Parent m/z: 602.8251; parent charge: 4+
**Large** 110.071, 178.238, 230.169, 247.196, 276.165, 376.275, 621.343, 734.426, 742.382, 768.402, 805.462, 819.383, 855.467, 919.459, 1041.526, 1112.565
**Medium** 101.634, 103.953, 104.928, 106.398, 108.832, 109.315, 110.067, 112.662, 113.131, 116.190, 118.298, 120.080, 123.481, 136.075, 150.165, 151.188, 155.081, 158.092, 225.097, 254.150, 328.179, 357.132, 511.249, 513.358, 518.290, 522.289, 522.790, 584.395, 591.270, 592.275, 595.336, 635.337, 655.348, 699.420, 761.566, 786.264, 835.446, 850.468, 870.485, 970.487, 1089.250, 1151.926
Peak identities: 276.165 is y2 | 518.290 is y4 | 655.348 is y5 | 328.179 is y5^2 | 742.382 is y6 | 855.467 is y7 | 970.487 is y8 | 1041.526 is y9 | 1112.565 is y10 | 621.343 is b3 | 734.426 is b4 | 805.462 is b5 | 522.289 is b7^2 | 158.092 is y1-17 | 768.402 is b13-18^2 | 155.081 is int PG | 225.097 is int SH | 254.150 is int PGV | 511.249 is int PGVAAD | 110.071 is imm. H | 136.075 is imm. Y | 230.169 is whole tag
Assignment: [TMT6plex]-LYDIAHTPGVAADLSHIETR
Match confidence: 0.99
PTMs: a TMT 6/10/11-plex tag on the N-terminus | Formula: C104[13C]4H171N28[15N]O33 | Monoisotopic mass: 2407.2699 Da | Share of listed intensity explained: 53% | Cleavages seen: 12 of 19 | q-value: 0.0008 | Organism: Felis catus | Order not shown by the fragments: L1-D3, H6-T7, P8-V10, I17-E18, T19-R20

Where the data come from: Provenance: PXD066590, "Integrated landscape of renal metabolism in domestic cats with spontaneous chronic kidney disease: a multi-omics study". Derived from Felis catus. Conditions of this sample: material: kidney cortex. The digest was prepared with trypsin. What were the spectra measured on? Orbitrap Fusion Lumos.